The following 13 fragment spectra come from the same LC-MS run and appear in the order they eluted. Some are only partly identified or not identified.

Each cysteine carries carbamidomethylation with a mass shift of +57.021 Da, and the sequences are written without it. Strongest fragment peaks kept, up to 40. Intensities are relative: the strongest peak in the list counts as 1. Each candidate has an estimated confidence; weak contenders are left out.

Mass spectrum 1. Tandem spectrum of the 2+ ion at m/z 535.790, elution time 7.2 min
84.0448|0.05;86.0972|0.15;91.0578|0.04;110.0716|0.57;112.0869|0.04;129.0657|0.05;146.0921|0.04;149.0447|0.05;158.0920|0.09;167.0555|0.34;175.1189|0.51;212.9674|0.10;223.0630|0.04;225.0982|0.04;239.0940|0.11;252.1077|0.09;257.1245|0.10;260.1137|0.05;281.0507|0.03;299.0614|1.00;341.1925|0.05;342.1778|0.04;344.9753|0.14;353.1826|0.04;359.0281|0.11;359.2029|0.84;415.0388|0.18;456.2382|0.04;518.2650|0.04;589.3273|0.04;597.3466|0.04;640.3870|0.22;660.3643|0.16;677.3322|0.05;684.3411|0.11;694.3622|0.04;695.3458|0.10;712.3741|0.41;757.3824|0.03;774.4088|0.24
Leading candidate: QQIARDPSR
Confidence in the match: 0.80
Lower-ranked matches: none of these 0.20
Annotated peaks: 359.2029 (y3), 175.1189 (y1), 712.3741 (b6), 86.0972 (Imm-L/I), 684.3411 (y6-NH3), 695.3458 (b6-NH3), 257.1245 (b2), 158.0920 (y1-NH3), 84.0448 (Imm-Q-NH3), 341.1925 (y3-H2O), 112.0869 (Imm-R-NH3), 342.1778 (y3-NH3), 694.3622 (b6-H2O), 353.1826 (b3-NH3), 597.3466 (b5)

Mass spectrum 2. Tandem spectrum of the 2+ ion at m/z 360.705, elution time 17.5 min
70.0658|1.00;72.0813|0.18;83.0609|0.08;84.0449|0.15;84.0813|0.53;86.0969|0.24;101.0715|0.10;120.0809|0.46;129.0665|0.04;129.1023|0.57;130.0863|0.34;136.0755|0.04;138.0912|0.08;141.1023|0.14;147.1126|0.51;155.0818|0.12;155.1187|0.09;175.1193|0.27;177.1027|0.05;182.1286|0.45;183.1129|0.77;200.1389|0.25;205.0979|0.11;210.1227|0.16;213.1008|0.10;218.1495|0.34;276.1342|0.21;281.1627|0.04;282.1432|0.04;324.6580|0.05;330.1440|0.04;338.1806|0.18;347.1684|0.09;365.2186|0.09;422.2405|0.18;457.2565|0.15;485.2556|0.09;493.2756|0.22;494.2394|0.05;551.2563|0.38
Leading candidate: QVAGFAK
Confidence in the match: 0.95
Lower-ranked matches: -
Elemental formula: C33H53N9O9 | Explained intensity: 53% | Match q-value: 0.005
Annotated peaks: 129.1023 (y1-H2O), 84.0813 (Imm-K-NH3), 147.1126 (y1), 120.0809 (Imm-F), 130.0863 (y1-NH3), 218.1495 (y2), 200.1389 (a2), 493.2756 (y5), 276.1342 (internal AGF), 338.1806 (b4-H2O), 422.2405 (y4), 72.0813 (Imm-V), 210.1227 (b2-H2O), 84.0449 (Imm-Q-NH3), 101.0715 (a1), 365.2186 (y3), 347.1684 (internal AGFA), 485.2556 (b5-H2O), 282.1432 (b3-NH3), 281.1627 (b3-H2O)

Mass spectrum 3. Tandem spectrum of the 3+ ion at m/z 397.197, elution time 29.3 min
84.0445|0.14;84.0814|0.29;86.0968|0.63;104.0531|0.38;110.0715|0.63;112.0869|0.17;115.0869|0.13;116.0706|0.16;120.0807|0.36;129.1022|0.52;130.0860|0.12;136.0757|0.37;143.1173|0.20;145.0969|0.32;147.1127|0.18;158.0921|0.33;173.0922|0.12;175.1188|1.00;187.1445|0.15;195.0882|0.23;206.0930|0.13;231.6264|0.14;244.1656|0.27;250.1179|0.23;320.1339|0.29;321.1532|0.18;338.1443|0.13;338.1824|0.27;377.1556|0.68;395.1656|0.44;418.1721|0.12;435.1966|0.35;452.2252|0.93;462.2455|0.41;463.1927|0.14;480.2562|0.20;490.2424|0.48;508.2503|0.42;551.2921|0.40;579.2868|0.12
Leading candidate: EAHGLMVNYR
Confidence in the match: 0.99
Lower-ranked matches: -
Elemental formula: C51H80N16O15S | Explained intensity: 69% | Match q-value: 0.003
Annotated peaks: 175.1188 (y1), 452.2252 (y3), 377.1556 (b4-H2O), 86.0968 (Imm-L/I), 110.0715 (Imm-H), 490.2424 (b5-H2O), 395.1656 (b4), 508.2503 (b5), 551.2921 (y4), 104.0531 (Imm-M), 136.0757 (Imm-Y), 435.1966 (y3-NH3), 158.0921 (y1-NH3), 320.1339 (b3-H2O), 338.1824 (y2), 195.0882 (internal HG), 480.2562 (a5), 321.1532 (y2-NH3), 112.0869 (Imm-R-NH3), 84.0445 (Imm-E-H2O), 338.1443 (b3), 173.0922 (a2)

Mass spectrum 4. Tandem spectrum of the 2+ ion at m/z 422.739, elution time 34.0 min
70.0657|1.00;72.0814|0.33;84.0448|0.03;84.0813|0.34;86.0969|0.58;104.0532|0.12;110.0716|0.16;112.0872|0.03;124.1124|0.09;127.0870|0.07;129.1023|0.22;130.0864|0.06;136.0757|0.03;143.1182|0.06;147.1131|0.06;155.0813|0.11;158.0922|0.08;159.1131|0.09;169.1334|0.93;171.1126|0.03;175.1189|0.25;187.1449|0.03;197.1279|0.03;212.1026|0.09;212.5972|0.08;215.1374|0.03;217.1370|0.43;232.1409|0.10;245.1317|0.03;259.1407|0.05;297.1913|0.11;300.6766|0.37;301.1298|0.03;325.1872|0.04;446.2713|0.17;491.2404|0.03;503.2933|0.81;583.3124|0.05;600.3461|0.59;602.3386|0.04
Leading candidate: LMPGGLTR
Confidence in the match: 0.75
Lower-ranked matches: none of these 0.25
Annotated peaks: 70.0657 (Imm-P), 503.2933 (y5), 600.3461 (y6), 86.0969 (Imm-L/I), 217.1370 (a2), 300.6766 (y6++), 175.1189 (y1), 446.2713 (y4), 104.0532 (Imm-M), 155.0813 (internal PG), 212.1026 (internal PGG), 158.0922 (y1-NH3), 127.0870 (internal PG-CO), 143.1182 (internal GL-CO), 259.1407 (y2-NH3), 325.1872 (internal PGGL), 171.1126 (internal GL), 245.1317 (b2), 215.1374 (internal LT), 187.1449 (internal LT-CO), 112.0872 (Imm-R-NH3), 197.1279 (internal LT-H2O)

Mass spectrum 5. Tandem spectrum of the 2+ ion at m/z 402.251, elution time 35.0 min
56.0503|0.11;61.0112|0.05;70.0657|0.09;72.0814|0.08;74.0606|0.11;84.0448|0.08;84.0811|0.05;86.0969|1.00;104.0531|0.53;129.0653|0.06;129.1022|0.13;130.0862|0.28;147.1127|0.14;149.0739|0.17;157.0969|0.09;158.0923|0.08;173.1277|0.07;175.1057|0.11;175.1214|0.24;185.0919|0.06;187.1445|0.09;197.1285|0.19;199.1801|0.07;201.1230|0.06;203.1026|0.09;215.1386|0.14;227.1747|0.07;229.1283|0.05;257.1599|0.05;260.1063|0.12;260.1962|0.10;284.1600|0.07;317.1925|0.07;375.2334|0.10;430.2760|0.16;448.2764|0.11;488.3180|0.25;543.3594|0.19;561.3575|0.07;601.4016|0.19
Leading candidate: TLTIISR
Confidence in the match: 0.50
Lower-ranked matches: none of these 0.50
Annotated peaks: 86.0969 (Imm-L/I), 488.3180 (y4), 175.1214 (y1), 197.1285 (b2-H2O), 215.1386 (b2), 74.0606 (a1), 375.2334 (y3), 187.1445 (a2), 158.0923 (y1-NH3)

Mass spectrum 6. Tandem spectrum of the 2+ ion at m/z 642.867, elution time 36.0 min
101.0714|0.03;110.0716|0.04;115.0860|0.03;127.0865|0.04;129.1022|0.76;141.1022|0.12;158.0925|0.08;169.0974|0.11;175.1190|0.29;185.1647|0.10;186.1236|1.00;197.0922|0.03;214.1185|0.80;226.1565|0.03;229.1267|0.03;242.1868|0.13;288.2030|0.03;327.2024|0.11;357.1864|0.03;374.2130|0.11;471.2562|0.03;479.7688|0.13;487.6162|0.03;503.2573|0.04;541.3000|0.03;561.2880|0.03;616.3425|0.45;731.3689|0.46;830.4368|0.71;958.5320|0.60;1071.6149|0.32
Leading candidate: NVVKVEIEQAR
Confidence in the match: 0.85
Lower-ranked matches: none of these 0.15
Elemental formula: C55H97N17O18 | Explained intensity: 48% | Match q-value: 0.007
Annotated peaks: 186.1236 (a2), 214.1185 (b2), 616.3425 (y5), 1071.6149 (y9), 175.1190 (y1), 374.2130 (y3), 158.0925 (y1-NH3), 503.2573 (y4), 101.0714 (Imm-Q), 229.1267 (y2-NH3), 197.0922 (b2-NH3), 357.1864 (y3-NH3)

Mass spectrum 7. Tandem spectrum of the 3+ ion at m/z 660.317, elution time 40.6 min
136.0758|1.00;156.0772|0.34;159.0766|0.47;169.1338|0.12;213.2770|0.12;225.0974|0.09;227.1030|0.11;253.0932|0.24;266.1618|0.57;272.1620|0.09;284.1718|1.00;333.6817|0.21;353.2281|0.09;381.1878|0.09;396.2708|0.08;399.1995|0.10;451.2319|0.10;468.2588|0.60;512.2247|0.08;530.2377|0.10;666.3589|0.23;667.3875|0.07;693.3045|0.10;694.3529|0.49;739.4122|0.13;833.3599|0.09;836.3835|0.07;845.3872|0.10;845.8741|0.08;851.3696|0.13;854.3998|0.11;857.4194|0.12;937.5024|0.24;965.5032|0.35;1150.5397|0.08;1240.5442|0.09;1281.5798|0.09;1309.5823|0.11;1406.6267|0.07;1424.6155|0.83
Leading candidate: unassigned

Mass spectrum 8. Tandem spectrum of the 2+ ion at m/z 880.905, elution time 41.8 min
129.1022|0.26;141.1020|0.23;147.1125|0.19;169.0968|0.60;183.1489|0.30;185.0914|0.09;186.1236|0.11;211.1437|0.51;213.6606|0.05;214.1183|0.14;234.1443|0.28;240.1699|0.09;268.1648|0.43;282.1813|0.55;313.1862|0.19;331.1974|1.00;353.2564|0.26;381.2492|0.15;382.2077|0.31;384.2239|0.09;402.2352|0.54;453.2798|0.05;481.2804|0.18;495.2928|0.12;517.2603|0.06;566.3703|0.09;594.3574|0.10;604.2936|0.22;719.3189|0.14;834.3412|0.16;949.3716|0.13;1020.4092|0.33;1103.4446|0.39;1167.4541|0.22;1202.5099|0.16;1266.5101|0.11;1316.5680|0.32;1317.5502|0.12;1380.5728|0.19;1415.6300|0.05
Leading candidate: unassigned

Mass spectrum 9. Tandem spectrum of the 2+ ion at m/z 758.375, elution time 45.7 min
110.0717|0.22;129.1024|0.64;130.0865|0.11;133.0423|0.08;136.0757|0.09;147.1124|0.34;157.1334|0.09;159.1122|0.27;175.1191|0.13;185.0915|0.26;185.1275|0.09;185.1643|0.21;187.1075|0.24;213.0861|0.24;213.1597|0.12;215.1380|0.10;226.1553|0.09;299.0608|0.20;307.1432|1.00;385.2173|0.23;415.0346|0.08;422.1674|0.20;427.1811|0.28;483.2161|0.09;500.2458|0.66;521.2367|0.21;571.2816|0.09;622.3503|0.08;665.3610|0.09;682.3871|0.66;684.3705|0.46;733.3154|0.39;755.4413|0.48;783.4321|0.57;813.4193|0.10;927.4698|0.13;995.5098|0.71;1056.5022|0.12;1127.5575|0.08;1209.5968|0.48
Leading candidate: not identified

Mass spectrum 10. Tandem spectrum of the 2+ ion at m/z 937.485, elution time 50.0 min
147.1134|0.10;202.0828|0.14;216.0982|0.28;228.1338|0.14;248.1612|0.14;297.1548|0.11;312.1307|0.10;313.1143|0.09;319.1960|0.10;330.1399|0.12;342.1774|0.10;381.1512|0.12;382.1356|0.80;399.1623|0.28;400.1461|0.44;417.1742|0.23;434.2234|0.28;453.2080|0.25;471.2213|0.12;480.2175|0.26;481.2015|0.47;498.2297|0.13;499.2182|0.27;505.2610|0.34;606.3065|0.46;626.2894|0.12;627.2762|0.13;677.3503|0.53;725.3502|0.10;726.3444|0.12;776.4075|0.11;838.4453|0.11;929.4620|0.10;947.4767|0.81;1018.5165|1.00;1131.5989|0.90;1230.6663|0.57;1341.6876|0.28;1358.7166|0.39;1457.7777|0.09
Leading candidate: unknown

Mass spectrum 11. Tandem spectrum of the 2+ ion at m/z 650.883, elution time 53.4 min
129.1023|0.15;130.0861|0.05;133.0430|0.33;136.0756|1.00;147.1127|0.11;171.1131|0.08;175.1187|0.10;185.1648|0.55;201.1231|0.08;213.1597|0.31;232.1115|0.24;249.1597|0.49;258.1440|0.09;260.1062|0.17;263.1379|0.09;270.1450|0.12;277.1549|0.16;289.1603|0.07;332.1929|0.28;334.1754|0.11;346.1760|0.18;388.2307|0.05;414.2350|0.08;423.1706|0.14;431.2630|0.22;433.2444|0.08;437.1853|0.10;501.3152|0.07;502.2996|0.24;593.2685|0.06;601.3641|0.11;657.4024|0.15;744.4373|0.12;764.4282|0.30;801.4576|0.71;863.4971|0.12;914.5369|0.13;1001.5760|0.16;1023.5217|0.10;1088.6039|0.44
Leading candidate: unassigned
Seems to contain ions of: LYCVYVAVGQK/2 at m/z 650.34, with 147.1127 (y1), 277.1549 (b2), 332.1929 (y3), 431.2630 (y4), 437.1853 (b3), 502.2996 (y5), 601.3641 (y6), 764.4282 (y7), 863.4971 (y8)

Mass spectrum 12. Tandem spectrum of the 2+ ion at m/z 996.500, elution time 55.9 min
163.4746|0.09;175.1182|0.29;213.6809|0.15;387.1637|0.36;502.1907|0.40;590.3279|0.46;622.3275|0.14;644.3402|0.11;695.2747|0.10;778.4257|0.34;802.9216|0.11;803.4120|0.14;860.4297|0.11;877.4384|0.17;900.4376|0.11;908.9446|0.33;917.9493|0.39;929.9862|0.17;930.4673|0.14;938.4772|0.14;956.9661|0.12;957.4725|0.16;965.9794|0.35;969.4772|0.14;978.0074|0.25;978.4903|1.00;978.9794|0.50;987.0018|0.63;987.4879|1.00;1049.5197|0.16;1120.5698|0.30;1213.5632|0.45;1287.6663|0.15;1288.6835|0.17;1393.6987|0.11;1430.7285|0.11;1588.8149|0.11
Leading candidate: no peptide assigned

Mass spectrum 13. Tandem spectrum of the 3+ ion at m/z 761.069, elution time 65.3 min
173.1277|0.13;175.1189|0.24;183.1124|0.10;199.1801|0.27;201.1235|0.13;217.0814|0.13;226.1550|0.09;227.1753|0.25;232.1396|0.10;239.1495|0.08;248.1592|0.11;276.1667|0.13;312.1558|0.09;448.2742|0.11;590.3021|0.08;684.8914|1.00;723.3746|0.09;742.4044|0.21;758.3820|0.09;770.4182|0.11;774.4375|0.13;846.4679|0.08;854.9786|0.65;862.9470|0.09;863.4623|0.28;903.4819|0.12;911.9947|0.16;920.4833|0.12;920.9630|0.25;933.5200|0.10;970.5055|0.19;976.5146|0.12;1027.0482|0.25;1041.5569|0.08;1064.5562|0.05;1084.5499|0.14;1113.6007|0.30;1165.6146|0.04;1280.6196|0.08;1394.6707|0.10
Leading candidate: no confident match

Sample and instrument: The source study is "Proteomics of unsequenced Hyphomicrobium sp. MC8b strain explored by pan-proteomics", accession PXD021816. Material from Hyphomicrobium sp. MC8b was analysed. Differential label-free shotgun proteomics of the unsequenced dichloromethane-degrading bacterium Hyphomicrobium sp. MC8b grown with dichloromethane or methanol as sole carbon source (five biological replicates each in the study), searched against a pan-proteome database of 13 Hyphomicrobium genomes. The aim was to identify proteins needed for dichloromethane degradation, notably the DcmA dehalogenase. Proteins were cut into peptides with trypsin. The data come from Q Exactive HF.